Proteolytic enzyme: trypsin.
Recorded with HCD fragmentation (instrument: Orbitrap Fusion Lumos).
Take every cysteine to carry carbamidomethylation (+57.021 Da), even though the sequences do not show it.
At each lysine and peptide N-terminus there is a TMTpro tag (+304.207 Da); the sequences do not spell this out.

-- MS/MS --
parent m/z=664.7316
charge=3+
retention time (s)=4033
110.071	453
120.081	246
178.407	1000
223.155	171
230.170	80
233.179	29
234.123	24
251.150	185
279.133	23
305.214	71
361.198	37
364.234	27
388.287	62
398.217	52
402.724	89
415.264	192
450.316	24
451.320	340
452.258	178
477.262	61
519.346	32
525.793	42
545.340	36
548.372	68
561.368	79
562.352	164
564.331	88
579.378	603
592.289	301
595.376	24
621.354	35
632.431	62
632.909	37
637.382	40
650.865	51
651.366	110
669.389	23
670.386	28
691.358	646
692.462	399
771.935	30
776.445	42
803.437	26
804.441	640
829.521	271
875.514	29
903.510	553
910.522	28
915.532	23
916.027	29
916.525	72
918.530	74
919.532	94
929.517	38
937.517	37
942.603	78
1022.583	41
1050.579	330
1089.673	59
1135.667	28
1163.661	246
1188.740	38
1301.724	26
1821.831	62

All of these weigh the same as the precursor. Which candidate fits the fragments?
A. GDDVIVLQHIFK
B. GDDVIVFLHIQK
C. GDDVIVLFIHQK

The answer is B.

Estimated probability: 99%
Marked peaks: {"H immonium": 110.07, "F immonium": 120.08, "internal LH-28": 223.16, "internal LH": 251.15, "whole tag": 305.21, "internal LHI": 364.23, "internal FLH": 398.22, "y4^2": 415.26, "y1": 451.32, "b2": 477.26, "y6^2": 545.34, "y2-18": 561.37, "y2-17": 562.35, "y2": 579.38, "b3": 592.29, "b9^2": 650.87, "b4": 691.36, "y3": 692.46, "a5": 776.45, "b5": 804.44, "y4": 829.52, "a6": 875.51, "b6": 903.51, "y5": 942.60, "a7": 1022.58, "b7": 1050.58, "y6": 1089.67, "a8": 1135.67, "b8": 1163.66, "y7": 1188.74}